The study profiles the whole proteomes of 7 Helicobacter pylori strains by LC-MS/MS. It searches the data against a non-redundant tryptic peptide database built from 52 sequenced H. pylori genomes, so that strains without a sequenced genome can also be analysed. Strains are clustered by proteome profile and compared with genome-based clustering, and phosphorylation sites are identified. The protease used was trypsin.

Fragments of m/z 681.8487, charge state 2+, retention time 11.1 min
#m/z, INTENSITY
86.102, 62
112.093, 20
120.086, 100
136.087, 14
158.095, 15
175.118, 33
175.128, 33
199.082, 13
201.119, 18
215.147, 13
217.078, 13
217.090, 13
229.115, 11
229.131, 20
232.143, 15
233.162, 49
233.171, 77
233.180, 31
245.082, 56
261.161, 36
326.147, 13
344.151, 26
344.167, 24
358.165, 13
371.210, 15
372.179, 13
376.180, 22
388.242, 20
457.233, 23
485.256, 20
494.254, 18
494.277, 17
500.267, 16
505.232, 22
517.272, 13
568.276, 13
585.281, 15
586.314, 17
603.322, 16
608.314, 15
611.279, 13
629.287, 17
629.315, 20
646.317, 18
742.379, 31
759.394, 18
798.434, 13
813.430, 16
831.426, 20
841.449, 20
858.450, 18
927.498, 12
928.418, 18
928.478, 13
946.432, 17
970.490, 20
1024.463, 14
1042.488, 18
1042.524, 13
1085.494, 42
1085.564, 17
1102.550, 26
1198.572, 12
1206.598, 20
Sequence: FIDEVIEEGRR [0.99]
Modified residues: none
Calculated mass: 1361.6939 Da
Share of listed intensity explained: 37%
Bonds covered: 9 of 10
Fragment matches: 158.095 y1-NH3 | 175.118 y1 | 233.162 a2 | 261.161 b2 | 358.165 b3-H2O | 371.210 y3-NH3 | 376.180 b3 | 388.242 y3 | 485.256 y8-H2O 2+ | 494.254 y8 2+ | 500.267 y4-NH3 | 505.232 b4 | 517.272 y4 | 608.314 y10 2+ | 629.287 y5-NH3 | 646.317 y5 | 742.379 y6-NH3 | 759.394 y6 | 841.449 y7-NH3 | 858.450 y7 | 970.490 y8-NH3 | 1085.494 y9-NH3 | 1102.550 y9 | 1198.572 y10-NH3